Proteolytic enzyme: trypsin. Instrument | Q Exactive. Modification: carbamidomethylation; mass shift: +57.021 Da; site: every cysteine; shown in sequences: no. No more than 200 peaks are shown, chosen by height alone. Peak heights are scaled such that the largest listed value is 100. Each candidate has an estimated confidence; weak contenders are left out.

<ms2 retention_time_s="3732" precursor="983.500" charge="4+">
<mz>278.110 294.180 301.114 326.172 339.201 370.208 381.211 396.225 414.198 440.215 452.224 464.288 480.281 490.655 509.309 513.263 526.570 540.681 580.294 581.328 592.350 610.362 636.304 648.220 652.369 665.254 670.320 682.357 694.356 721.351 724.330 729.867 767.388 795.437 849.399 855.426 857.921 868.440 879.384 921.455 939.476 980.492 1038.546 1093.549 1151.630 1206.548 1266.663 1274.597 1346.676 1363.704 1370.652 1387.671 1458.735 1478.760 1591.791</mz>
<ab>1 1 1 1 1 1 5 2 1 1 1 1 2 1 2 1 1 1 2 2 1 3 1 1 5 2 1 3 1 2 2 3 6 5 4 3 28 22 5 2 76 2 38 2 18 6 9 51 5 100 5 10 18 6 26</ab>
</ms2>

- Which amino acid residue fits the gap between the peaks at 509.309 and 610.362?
  The two peaks differ by 101.053; this matches threonine (T), residue mass 101.048.

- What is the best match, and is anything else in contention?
  1. GPIQLTGQSNYDLAGQAIGQDLVNNPDLVATDATVSFK | high, 99%

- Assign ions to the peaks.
  y13 = 1363.704, y9 = 939.476, b12 = 1274.597, y10 = 1038.546, y15 = 1591.791, y8 = 868.440, b14 = 1458.735, y11 = 1151.630, b13 = 1387.671, y12 = 1266.663, y7 = 767.388, y13-NH3 = 1346.676, y3 = 381.211, b13-NH3 = 1370.652, b8 = 795.437, y6 = 652.369, y13++ = 682.357, b6 = 610.362, b5 = 509.309, y5 = 581.328, y9-H2O = 921.455, b4 = 396.225, y4 = 480.281, int(IGQD) = 414.198, b6-H2O = 592.350, int(NPDL) = 440.215, int(GQD) = 301.114, int(PDL) = 326.172, int(LAGQ) = 370.208, int(PIQ) = 339.201, y2 = 294.180

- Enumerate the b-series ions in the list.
  b4, b5, b6, b8, b12, b13 and b14.

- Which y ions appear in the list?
  y2, y3, y4, y5, y6, y7, y8, y9, y10, y11, y12, y13 and y15.